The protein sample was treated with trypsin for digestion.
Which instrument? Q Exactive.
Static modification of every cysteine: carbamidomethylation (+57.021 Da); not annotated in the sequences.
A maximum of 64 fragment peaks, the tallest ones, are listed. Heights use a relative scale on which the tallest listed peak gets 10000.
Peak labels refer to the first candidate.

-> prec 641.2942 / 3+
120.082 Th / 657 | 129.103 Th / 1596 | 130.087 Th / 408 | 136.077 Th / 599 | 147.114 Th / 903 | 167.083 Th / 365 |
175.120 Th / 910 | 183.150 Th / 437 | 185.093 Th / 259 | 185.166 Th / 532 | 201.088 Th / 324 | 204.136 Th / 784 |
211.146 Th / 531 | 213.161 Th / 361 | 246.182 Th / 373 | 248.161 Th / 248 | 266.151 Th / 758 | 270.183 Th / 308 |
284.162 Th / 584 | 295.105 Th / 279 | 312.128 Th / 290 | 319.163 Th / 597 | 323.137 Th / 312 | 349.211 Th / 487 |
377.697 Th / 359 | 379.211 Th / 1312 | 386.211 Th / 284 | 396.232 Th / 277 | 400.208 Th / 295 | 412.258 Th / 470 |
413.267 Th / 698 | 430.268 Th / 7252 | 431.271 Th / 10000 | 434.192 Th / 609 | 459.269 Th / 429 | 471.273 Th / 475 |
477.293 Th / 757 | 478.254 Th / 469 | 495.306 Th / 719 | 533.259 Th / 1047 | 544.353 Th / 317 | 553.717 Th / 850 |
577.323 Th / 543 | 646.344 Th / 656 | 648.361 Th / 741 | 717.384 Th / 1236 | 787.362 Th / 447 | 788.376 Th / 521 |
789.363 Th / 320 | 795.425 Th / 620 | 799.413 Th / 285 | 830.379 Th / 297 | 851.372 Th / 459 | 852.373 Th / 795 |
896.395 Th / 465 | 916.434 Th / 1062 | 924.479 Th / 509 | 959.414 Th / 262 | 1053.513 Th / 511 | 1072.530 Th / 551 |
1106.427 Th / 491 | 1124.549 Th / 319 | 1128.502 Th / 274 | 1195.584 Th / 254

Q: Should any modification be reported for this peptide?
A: No, none.

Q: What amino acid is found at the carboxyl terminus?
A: Lysine, symbol K.

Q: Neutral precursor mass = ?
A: Applying (m/z − 1.00728) × 3 yields 1920.861 Da.

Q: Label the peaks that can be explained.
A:
- y1-18, 129.103
- y1-17, 130.087
- immonium Y, 136.077
- y1, 147.114
- y2, 204.136
- y3, 319.163
- y4, 434.192
- y5, 533.259
- b9^2+, 553.717
- y6, 646.344
- y7, 717.384
- b9, 1106.427

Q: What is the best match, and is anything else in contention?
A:
- DKYHEGTCDVAIVDDGK: very strong, 99%